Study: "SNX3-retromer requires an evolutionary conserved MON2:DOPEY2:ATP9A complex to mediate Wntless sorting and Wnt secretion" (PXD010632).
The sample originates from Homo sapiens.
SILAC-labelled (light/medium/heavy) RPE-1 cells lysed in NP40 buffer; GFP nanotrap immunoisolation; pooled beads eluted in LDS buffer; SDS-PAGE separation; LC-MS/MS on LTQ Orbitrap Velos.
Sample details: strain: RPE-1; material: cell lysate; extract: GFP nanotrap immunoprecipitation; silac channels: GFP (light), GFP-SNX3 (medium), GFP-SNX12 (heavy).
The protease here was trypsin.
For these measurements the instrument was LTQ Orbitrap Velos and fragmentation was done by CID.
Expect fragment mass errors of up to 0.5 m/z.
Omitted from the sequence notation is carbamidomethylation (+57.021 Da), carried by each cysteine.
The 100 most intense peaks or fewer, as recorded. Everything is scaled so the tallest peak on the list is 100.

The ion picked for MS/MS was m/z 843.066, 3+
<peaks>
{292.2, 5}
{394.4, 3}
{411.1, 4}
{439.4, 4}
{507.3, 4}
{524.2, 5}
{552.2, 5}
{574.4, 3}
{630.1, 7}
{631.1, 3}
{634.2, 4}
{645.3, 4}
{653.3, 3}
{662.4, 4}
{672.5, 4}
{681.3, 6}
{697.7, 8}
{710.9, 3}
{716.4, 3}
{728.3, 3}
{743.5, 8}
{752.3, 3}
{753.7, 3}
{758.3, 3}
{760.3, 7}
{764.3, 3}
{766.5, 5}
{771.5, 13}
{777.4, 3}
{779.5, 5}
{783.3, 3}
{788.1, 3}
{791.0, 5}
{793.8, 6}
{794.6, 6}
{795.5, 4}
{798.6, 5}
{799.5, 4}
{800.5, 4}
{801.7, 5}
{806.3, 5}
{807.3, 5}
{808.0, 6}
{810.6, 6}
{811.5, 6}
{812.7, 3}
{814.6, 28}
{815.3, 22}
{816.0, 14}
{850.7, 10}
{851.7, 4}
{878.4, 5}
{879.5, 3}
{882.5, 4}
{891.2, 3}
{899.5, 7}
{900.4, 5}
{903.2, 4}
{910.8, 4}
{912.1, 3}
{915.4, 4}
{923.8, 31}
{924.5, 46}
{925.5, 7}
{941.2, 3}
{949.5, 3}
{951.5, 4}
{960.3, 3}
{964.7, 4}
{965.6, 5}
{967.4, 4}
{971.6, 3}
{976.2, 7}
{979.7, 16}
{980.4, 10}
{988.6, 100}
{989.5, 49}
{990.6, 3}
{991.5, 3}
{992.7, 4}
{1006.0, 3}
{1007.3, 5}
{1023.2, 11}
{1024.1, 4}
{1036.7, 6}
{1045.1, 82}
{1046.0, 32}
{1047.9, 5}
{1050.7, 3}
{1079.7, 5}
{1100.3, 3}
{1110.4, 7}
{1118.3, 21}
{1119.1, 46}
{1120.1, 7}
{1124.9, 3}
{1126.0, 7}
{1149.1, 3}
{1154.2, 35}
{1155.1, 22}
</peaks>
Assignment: GYAFIEFASFEDAK(+8.01)EALNSCNK(+8.01), 0.99
Modified residues: a heavy SILAC label on K14 and a heavy SILAC label on K22
Calculated mass: 2526.1708 Da
Matched intensity: 40%
Backbone bonds with an ion: 11 of 21
Organism: Homo sapiens
Explained peaks: 988.6 (y17²⁺), 1045.1 (y18²⁺), 1154.2 (y20²⁺), 923.8 (y16²⁺), 814.6 (y7), 815.3 (y14²⁺), 979.7 (y17-H2O²⁺), 771.5 (y13²⁺), 980.4 (y17-NH3²⁺), 850.7 (y15²⁺), 743.5 (y6), 899.5 (b8), 1079.7 (y9), 292.2 (b3), 900.4 (b8 isotope), 439.4 (b4)